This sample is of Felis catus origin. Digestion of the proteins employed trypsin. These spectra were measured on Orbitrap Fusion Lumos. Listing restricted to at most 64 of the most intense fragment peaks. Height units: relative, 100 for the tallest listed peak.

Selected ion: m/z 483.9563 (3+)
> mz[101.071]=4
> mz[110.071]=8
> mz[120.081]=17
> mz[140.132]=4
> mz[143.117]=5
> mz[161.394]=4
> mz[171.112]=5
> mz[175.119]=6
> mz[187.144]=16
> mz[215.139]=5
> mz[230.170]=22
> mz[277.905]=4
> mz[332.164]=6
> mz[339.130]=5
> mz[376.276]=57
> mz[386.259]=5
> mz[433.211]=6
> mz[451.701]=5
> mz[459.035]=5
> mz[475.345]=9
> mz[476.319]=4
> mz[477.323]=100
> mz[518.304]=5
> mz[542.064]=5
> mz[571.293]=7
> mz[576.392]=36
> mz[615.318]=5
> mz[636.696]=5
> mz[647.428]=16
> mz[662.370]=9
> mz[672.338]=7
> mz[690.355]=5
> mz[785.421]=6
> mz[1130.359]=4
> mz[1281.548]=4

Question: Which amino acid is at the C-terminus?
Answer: It is lysine (K).

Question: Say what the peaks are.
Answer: [(376.28, "y1 +K[+229.1629]"), (477.32, "y2 +T"), (576.39, "y3 +V"), (647.43, "y4 +A"), (215.14, "b2 +TL"), (433.21, "b4 +M[+15.9949]A"), (690.36, "b7 +LGS"), (672.34, "b7-H2O"), (785.42, "b8-H2O"), (187.14, "a2"), (143.12, "internal LG-CO"), (171.11, "internal LG"), (332.16, "internal LM[+15.9949]A"), (230.17, "whole tag")]

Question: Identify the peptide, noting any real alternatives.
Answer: TLM[+15.9949]ALGSLAVTK[+229.1629] (almost certain, 99%)

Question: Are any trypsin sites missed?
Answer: None were missed.

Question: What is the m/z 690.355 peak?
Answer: m/z 690.355 is due to b7, that is, the first 7 residues (TLMALGS), charge 1+.

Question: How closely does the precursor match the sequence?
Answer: Calculation gives m/z 483.9565, hence an error of -0.3 ppm.

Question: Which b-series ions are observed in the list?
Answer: b2, b4 and b7.